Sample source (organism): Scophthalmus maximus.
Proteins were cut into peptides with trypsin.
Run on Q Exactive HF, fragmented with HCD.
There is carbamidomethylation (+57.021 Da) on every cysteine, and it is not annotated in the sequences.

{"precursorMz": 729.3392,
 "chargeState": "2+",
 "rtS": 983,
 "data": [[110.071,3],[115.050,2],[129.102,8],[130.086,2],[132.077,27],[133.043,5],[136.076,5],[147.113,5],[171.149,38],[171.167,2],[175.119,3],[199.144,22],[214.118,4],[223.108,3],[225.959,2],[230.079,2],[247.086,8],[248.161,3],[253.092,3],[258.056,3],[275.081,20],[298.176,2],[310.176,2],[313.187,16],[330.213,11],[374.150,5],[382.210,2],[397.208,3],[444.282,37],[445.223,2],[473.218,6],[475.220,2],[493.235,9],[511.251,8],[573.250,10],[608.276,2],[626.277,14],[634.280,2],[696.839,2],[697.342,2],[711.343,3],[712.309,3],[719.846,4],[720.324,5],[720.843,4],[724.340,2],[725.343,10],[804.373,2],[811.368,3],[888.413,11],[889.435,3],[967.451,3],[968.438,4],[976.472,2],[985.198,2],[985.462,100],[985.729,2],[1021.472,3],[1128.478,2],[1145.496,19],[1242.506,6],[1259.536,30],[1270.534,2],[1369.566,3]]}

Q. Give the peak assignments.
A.
147.113  y1
310.176  y2
397.208  y3
511.251  y4
626.277  y5
725.343  y6
888.413  y7
985.462  y8
493.235  y8^2
1145.496  y9
573.250  y9^2
1259.536  y10
199.144  b2
313.187  b3
473.218  b4
129.102  y1-H2O
130.086  y1-NH3
967.451  y8-H2O
968.438  y8-NH3
1242.506  y10-NH3
171.149  a2
445.223  a4
214.118  internal VN
230.079  internal DN
247.086  internal NC-CO
275.081  internal NC
374.150  internal VNC
475.220  internal PYVD
133.043  immonium C(cam)
136.076  immonium Y

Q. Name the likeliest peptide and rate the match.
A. VVNCPYVDNSYK - near certain, 99%